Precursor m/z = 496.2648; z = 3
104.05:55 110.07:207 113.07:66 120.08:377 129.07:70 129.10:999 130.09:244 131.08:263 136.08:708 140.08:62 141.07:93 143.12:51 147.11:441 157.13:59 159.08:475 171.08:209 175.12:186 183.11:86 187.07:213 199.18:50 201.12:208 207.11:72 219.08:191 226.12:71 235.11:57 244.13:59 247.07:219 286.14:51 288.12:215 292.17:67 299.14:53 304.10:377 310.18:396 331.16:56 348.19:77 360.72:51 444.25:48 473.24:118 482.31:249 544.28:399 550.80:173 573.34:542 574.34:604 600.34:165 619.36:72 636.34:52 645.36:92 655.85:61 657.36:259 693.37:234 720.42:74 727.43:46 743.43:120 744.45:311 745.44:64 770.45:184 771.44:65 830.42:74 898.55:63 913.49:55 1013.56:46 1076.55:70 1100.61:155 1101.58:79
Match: TGEVSDKLIAYYK
Estimated probability: 99%
Chemical formula: C68H107N15O22
Calculated mass: 1485.7715 Da
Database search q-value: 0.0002
Marked peaks: y1-H2O (129.10), imm. Y (136.08), b2 (159.08), y1 (147.11), y4 (544.28), y2 (310.18), a2 (131.08), y5 (657.36), y1-NH3 (130.09), y12^2+ (693.37), b3 (288.12), internal GE (187.07), y6 (770.45), y9^2+ (550.80), y10^2+ (600.34), y9 (1100.61), y3 (473.24), b2-H2O (141.07), internal IAY (348.19), b8 (830.42), internal AY-CO (207.11), y2-H2O (292.17), y7 (898.55), y11-H2O^2+ (655.85), internal DK (244.13), internal AY (235.11), internal SDK (331.16), internal GEV (286.14), internal SDKL (444.25), y8 (1013.56)

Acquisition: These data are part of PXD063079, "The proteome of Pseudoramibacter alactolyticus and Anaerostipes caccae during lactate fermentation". Species in the dataset: Anaerostipes caccae and Pseudoramibacter alactolyticus. Recorded for this sample: material: cells; time: mid-exponential phase. Digest: trypsin. Fragment spectra were generated by HCD and measured on Q Exactive.